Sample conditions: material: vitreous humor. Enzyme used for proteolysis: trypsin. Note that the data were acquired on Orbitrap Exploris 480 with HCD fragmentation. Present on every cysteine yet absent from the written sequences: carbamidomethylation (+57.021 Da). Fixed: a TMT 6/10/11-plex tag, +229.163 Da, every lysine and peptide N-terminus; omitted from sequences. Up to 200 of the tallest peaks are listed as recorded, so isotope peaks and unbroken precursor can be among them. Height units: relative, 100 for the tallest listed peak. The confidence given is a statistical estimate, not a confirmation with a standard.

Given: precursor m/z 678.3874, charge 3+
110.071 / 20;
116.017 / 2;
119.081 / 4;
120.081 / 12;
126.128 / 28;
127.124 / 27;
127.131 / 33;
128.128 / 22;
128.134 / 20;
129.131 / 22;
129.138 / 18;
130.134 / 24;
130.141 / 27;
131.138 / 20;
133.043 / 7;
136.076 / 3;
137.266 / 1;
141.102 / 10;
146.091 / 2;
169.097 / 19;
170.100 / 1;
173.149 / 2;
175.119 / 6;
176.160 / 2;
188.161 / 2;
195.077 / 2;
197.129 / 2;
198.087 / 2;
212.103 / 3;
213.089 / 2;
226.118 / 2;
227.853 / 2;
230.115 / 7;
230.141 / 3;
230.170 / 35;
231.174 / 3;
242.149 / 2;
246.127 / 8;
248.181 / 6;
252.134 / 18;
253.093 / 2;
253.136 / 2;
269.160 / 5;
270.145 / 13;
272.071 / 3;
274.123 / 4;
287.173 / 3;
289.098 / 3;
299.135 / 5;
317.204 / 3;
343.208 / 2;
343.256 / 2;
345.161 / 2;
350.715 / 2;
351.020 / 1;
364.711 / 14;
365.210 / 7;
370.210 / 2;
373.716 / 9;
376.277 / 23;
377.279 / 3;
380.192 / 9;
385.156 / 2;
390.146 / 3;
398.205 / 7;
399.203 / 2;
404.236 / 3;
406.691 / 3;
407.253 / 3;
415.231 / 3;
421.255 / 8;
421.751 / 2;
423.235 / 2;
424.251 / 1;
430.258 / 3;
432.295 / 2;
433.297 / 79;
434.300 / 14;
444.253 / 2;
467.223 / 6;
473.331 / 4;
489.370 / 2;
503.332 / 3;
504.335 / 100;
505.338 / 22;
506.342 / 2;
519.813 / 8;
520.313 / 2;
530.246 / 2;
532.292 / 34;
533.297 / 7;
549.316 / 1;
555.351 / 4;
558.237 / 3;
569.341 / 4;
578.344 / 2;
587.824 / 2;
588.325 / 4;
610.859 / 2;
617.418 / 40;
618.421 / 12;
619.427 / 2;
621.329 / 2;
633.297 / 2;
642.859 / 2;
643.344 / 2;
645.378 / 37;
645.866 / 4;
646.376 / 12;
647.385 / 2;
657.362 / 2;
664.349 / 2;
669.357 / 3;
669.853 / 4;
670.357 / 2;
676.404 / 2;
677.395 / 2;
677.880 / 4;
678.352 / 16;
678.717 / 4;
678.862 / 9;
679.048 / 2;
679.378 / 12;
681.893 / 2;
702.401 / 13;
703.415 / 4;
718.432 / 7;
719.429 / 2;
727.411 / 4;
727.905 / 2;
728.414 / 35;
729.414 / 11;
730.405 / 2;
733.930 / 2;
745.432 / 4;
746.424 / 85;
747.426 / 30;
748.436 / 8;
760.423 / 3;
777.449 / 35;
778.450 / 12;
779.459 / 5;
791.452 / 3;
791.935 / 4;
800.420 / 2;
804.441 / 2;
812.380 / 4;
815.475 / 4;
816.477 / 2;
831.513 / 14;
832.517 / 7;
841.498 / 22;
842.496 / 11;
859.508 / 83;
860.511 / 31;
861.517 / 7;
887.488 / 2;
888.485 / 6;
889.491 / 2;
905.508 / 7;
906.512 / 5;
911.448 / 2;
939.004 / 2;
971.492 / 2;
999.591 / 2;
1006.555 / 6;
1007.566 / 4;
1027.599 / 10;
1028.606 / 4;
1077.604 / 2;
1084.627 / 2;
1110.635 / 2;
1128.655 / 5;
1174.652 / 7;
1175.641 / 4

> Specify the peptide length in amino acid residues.
Its length is 15 residues.

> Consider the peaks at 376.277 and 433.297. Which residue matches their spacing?
The match is glycine (G): gap 57.020, residue mass 57.021.

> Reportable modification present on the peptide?
No reportable modification.

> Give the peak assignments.
376.277 [y1 +K]; 433.297 [y2 +G]; 504.335 [y3 +A]; 617.418 [y4 +L]; 777.449 [y5 +C]; 905.508 [y6 +Q]; 1006.555 [y7 +T]; 1077.604 [y8 +A]; 1174.652 [y9 +P]; 587.824 [y9++]; 317.204 [b1 +S]; 404.236 [b2 +S]; 532.292 [b3 +Q]; 645.378 [b4 +L]; 746.424 [b5 +T]; 859.508 [b6 +L]; 1027.599 [b8 +PA]; 1128.655 [b9 +T]; 760.423 [y5-NH3]; 888.485 [y6-NH3]; 728.414 [b5-H2O]; 841.498 [b6-H2O]; 1110.635 [b9-H2O]; 718.432 [a5]; 831.513 [a6]; 141.102 [internal PA-CO]; 169.097 [internal PA]; 212.103 [internal TQ-H2O]; 230.115 [internal TQ]; 242.149 [internal QL]; 246.127 [internal CL-CO]; 252.134 [internal PAT-H2O]; 270.145 [internal PAT]; 274.123 [internal CL]; 289.098 [internal QC]; 345.161 [internal CLA]; 390.146 [internal TQC]; 398.205 [internal PATQ]; 558.237 [internal PATQC]; 133.043 [imm C(cam)]; 230.170 [cleaved tag]; 126.128 [reporter ion]; 127.124 [reporter ion]; 127.131 [reporter ion]; 128.128 [reporter ion]; 128.134 [reporter ion]; 129.131 [reporter ion]; 129.138 [reporter ion]; 130.134 [reporter ion]; 130.141 [reporter ion]; 131.138 [reporter ion]; 170.100 [internal PA M+1]; 231.174 [cleaved tag M+1]; 253.136 [internal PAT-H2O M+1]; 377.279 [y1 M+1]; 434.300 [y2 M+1]; 505.338 [y3 M+1]; 506.342 [y3 M+2]; 533.297 [b3 M+1]; 618.421 [y4 M+1]; 619.427 [y4 M+2]; 646.376 [b4 M+1]; 647.385 [b4 M+2]; 719.429 [a5 M+1]; 729.414 [b5-H2O M+1]; 747.426 [b5 M+1]; 748.436 [b5 M+2]; 778.450 [y5 M+1]; 779.459 [y5 M+2]; 832.517 [a6 M+1]; 842.496 [b6-H2O M+1]; 860.511 [b6 M+1]; 861.517 [b6 M+2]; 889.491 [y6-NH3 M+1]; 906.512 [y6 M+1]; 1007.566 [y7 M+1]; 1028.606 [b8 M+1]

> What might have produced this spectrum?
SSQLTLPATQCLAGK
Match probability: 99%

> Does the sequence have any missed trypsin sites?
Zero.

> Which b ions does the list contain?
b1, b2, b3, b4, b5, b6, b8 and b9.

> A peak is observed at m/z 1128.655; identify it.
The ion b9 accounts for m/z 1128.655: the first 9 residues (SSQLTLPAT), charge 1+.

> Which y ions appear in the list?
y1, y2, y3, y4, y5, y6, y7, y8 and y9.